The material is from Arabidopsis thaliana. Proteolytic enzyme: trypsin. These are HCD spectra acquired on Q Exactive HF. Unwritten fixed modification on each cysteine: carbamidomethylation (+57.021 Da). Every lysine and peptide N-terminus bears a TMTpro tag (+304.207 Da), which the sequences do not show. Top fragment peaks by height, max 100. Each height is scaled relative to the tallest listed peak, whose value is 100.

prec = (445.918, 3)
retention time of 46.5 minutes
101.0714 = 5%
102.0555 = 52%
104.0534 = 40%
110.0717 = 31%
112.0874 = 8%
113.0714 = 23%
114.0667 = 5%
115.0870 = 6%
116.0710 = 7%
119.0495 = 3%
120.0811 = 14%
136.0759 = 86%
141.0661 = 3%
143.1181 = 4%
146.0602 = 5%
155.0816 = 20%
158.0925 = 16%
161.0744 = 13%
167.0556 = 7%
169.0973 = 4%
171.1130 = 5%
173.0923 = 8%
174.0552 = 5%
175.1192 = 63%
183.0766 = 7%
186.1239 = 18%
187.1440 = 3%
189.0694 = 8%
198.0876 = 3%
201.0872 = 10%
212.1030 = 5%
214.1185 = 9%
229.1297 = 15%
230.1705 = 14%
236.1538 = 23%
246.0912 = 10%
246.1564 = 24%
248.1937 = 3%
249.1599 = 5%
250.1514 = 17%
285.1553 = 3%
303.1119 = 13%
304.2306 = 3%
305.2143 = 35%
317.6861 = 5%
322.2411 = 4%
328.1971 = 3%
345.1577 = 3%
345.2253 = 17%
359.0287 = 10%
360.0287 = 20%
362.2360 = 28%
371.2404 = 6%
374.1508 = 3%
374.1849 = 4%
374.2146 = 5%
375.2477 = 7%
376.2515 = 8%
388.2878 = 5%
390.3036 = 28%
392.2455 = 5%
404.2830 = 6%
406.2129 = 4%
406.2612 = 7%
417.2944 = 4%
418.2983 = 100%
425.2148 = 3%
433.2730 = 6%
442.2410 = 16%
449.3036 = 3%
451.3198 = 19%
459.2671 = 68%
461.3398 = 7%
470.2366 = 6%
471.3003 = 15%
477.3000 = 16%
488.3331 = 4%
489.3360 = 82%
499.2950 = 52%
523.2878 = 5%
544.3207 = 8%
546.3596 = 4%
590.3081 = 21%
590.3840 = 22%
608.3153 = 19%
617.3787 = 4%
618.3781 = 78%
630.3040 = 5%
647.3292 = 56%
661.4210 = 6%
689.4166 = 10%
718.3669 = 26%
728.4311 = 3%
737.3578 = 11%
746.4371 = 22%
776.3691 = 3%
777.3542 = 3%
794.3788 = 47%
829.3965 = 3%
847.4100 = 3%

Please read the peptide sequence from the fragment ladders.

Precursor record: m/z 445.918 | charge 3+ | neutral mass 1334.732 Da.

Take water plus a proton (19.018) as the start and read the y series from the C-terminus:
y1 175.1192: +156.1014 = R
y2 246.1564: +71.0372 = A
y3 345.2253: +99.0689 = V
y4 459.2671: +114.0418 = N
y5 590.3081: +131.0410 = M
y6 647.3292: +57.0211 = G
y7 718.3669: +71.0377 = A
y8 847.4100: +129.0431 = E
Gap between the last y ion and the whole peptide (MH+): 488.33 = possibly A + L/I, after taking off the terminal +304.21 (order not shown)

We read the b series from the N-terminus, starting from a proton (1.007):
b1 418.2983: +417.2910 = L/I with the terminal +304.21
b2 489.3360: +71.0377 = A
b3 618.3781: +129.0421 = E
b4 689.4166: +71.0385 = A
b5 746.4371: +57.0205 = G

Peptide: LAEAGMNVAR | calculated mass: 1334.730 Da. Telling L from I takes more than these masses.

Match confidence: 99%
Peak labels:
* 418.2983 = b1
* 489.3360 = b2
* 618.3781 = b3
* 459.2671 = y4
* 175.1192 = y1
* 647.3292 = y6
* 102.0555 = immonium E
* 104.0534 = immonium M
* 305.2143 = whole tag
* 390.3036 = a1
* 718.3669 = y7
* 246.1564 = y2
* 746.4371 = b5
* 590.3840 = a3
* 590.3081 = y5
* 186.1239 = int(NV-CO)
* 345.2253 = y3
* 158.0925 = y1-NH3
* 442.2410 = y4-NH3
* 229.1297 = y2-NH3
* 161.0744 = int(GM-CO)
* 303.1119 = int(GMN)
* 201.0872 = int(AE)
* 246.0912 = int(MN)
* 689.4166 = b4
* 214.1185 = int(NV)
* 112.0874 = immonium R-NH3
* 189.0694 = int(GM)
* 173.0923 = int(AE-CO)
* 183.0766 = int(AE-H2O)
* 461.3398 = a2
* 661.4210 = a4
* 171.1130 = int(VA)
* 630.3040 = y6-NH3
* 143.1181 = int(VA-CO)
* 328.1971 = y3-NH3
* 847.4100 = y8
* 829.3965 = y8-H2O
* 285.1553 = int(NVA)
* 728.4311 = b5-H2O
* 374.1508 = int(AGMN)
* 345.1577 = int(MNV)